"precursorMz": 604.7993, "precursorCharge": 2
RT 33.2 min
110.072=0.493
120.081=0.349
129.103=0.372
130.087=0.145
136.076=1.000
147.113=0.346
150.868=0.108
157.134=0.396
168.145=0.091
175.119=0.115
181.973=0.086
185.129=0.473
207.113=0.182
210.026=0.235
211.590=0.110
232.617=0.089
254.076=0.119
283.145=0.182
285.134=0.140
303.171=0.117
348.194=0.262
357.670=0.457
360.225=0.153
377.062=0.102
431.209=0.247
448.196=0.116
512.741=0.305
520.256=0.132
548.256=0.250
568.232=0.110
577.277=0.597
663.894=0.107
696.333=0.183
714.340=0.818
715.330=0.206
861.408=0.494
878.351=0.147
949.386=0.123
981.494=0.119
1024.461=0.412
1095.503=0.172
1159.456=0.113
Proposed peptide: IAYFHGC[Carbamidomethyl]NVK
Conf.: 99%
PTMs: carbamidomethylation on C7
Molecular formula: C55H81N15O14S
Precursor error: +2.7 ppm
Cleavages seen: 8 of 9
Observed mass: 1207.584 Da
Stretches of unproven order: N8-V9
What each peak is: 110.072 = immonium H; 120.081 = immonium F; 129.103 = y1-H2O; 130.087 = y1-NH3; 136.076 = immonium Y; 147.113 = y1; 157.134 = a2; 185.129 = b2; 285.134 = int(FH); 348.194 = b3; 357.670 = y6(2+); 360.225 = y3; 431.209 = y7(2+); 448.196 = int(YFH); 512.741 = y8(2+); 520.256 = y4; 548.256 = y9(2+); 577.277 = y5; 714.340 = y6; 861.408 = y7; 1024.461 = y8; 1095.503 = y9

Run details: Proteins were digested with trypsin. Note that the data were acquired on Q Exactive with HCD fragmentation.